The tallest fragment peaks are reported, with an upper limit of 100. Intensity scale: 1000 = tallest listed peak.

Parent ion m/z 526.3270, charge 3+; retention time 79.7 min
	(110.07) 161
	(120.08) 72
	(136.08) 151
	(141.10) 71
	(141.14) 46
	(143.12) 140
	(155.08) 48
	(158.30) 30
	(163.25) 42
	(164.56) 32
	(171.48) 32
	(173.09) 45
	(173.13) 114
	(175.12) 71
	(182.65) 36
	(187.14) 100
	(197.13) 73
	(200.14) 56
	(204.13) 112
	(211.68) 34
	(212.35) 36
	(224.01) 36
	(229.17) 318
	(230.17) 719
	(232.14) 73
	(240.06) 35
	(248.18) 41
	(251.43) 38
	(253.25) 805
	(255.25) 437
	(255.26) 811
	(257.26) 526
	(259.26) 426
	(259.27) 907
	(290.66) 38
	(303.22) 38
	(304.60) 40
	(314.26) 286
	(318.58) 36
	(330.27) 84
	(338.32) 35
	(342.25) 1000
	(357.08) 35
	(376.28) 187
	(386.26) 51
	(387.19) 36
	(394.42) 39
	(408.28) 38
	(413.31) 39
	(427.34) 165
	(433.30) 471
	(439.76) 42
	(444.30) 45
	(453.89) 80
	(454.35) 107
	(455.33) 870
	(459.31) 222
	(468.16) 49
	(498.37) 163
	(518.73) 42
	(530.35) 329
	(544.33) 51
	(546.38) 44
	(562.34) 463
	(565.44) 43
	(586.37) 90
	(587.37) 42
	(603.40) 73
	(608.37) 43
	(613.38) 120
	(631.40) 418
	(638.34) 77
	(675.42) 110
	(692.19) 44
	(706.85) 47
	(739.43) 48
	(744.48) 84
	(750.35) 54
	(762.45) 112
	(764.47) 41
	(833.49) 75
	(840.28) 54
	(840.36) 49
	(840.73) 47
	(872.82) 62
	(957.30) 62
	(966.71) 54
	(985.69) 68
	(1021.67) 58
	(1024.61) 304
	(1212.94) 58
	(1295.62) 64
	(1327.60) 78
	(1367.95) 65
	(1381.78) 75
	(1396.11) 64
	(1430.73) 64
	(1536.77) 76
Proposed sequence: TK[+229.1629]ATIASLEGK[+229.1629]
Certainty: high
Mass error: -0.6 ppm | Intensity explained: 23% | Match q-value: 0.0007 | From protein: Myosin heavy chain (MGAL_10B062845, A0A8B6EPW8) | Residues: 1337-1347 | Species: Mytilus galloprovincialis | Order not shown by the fragments: T1-K2
Peaks accounted for: 376.28 = y1; 433.30 = y2; 562.34 = y3; 675.42 = y4; 762.45 = y5; 833.49 = y6; 459.31 = b2; 530.35 = b3; 631.40 = b4; 744.48 = b5; 544.33 = y3-H2O; 613.38 = b4-H2O; 603.40 = a4; 230.17 = cleaved tag

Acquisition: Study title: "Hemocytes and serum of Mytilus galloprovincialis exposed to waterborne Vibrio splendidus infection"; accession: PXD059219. Taxonomy: Mytilus galloprovincialis. Recorded for this sample: run type: fraction series; material: hemocytes; tmt mix: 5 control and 5 Vibrio splendidus infected pools; fraction: high pH fraction 5. Protein cleavage by trypsin. Instrument = LTQ Orbitrap Elite.